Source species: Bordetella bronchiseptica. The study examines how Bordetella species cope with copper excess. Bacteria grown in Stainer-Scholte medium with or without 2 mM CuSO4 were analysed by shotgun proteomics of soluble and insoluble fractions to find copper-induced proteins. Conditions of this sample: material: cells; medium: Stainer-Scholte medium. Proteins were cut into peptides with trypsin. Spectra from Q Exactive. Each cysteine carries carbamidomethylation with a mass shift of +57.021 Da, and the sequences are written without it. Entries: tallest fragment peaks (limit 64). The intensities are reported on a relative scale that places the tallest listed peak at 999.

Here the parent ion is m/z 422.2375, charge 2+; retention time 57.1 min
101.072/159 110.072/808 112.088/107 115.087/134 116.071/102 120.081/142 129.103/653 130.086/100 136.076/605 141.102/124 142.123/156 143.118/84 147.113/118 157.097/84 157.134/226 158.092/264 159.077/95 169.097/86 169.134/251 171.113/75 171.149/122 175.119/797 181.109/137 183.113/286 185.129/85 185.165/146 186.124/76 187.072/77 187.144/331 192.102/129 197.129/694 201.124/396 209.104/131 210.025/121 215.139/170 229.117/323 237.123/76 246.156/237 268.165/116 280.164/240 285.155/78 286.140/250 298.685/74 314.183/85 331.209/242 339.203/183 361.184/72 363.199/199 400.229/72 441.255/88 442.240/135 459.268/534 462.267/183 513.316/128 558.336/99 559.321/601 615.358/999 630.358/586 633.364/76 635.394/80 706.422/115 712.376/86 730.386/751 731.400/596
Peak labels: {"175.119": "y1 +R", "331.209": "y3 +GV", "459.268": "y4 +Q", "558.336": "y5 +V", "615.358": "y6 +G", "730.386": "y7 +D", "229.117": "b2 +LD", "286.140": "b3 +G", "158.092": "y1-NH3", "314.183": "y3-NH3", "441.255": "y4-H2O", "442.240": "y4-NH3", "712.376": "y7-H2O", "201.124": "a2", "285.155": "GVQ internal", "101.072": "immonium Q", "112.088": "immonium R-NH3"}
Potential peptides:
1) LDGVQGVR (99%)
Error: -0.7 ppm; Intensity explained: 35%; Backbone bonds with an ion: 6 of 7; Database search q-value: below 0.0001; Protein: PF12447 family protein (L490_4310, A0ABR4RJ94); Residues: 1158-1165; Precursor neutral mass: 842.460 Da; Order not shown by the fragments: G6-V7
Likely co-fragmented peptide: ITAPVSTR, 2+, precursor 422.75. Ions: b2 215.139, y3 363.199, y4 462.267, y5 559.321, y6 630.358, y7 731.400